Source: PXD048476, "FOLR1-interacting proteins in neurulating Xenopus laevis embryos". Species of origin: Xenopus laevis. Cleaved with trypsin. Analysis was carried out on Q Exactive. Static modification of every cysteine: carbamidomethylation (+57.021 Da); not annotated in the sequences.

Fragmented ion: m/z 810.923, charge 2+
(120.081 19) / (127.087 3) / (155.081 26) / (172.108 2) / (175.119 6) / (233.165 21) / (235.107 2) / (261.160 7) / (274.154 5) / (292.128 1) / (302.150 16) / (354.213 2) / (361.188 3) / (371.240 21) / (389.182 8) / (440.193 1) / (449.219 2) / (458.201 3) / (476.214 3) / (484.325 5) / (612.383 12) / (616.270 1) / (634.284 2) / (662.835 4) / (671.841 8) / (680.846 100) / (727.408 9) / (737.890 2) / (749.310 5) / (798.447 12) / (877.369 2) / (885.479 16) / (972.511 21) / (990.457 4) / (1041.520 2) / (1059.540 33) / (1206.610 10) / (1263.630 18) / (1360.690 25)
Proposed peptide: FLPGFSSSADQLPVR (0.99)
Molecular formula: C74H113N19O22
Theoretical neutral mass: 1619.8308 Da
Bond coverage: 12 of 14
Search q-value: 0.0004
Precursor neutral mass: 1619.831 Da
Interpreted peaks: immonium F at 120.081; internal-PG-28 at 127.087; internal-PG at 155.081; y1 at 175.119; a2 at 233.165; internal-FS at 235.107; b2 at 261.160; internal-GFS at 292.128; internal-PGF at 302.150; y3-17 at 354.213; y3 at 371.240; internal-PGFS at 389.182; internal-PGFSS at 476.214; y4 at 484.325; y5 at 612.383; y13-18^2 at 671.841; y13^2 at 680.846; y6 at 727.408; y7 at 798.447; y8 at 885.479; y9 at 972.511; y10 at 1059.540; y11 at 1206.610; y12 at 1263.630; y13 at 1360.690